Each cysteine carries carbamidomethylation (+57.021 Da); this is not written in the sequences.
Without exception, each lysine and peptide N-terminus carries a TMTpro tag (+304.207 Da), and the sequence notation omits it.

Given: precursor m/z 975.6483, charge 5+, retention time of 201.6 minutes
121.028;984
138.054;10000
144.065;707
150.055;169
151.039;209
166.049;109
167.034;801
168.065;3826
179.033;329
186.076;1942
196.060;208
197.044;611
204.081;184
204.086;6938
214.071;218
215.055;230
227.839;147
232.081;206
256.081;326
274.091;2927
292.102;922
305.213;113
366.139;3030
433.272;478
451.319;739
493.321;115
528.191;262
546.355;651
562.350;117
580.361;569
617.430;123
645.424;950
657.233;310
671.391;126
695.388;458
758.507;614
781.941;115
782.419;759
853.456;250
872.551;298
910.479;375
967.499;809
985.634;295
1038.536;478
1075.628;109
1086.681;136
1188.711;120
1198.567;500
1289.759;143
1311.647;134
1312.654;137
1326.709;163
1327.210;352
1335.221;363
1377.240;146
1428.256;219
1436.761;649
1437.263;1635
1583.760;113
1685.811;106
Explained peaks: y1 +K at 451.319 | y2 +E at 580.361 | y3 +D at 695.388 | y4 +S at 782.419 | y5 +A at 853.456 | y6 +G at 910.479 | y7 +G at 967.499 | y8 +A at 1038.536 | y9 +C at 1198.567 | y10 +L at 1311.647 | y13 +GNT at 1583.760 | b1 +Q at 433.272 | b2 +L at 546.355 | b3 +V at 645.424 | b4 +L at 758.507 | b5 +N at 872.551 | b6 +L at 985.634 | b7 +T at 1086.681 | y2-H2O at 562.350 | a3 at 617.430 | oxonium HexNAc fragment at 138.054 | oxonium HexNAc fragment at 144.065 | oxonium HexNAc-2H2O at 168.065 | oxonium HexNAc-H2O at 186.076 | oxonium HexNAc at 204.086 | oxonium NeuAc-H2O at 274.091 | oxonium NeuAc at 292.102 | oxonium HexHexNAc at 366.139 | oxonium Hex2HexNAc at 528.191 | oxonium HexHexNAcNeuAc at 657.233 | Y0²⁺ at 1335.221 | Y1²⁺ at 1436.761 | whole tag at 305.213 | y10+i at 1312.654 | Y1²⁺+i at 1437.263
Assignment: QLVLN[+2204.7724]LTGNTLCAGGASDEK (confidence 0.90)
Mods: an N-glycan of composition HexNAc4Hex5NeuAc2 on N5
Chemical formula: C185[13C]14H331N33[15N]4O99S
Monoisotopic mass: 4873.2076 Da
Error: -0.5 ppm
Share of listed intensity explained: 87%
Bond coverage: 17 of 19
Protein: Podocalyxin (PODXL, O00592)
Residues: 356-375

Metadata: The biological material was derived from Homo sapiens. Recorded for this sample: method: TMTpro 18-plex, Orbitrap HCD MS2. Protein cleavage by trypsin. The method of fragmentation was HCD.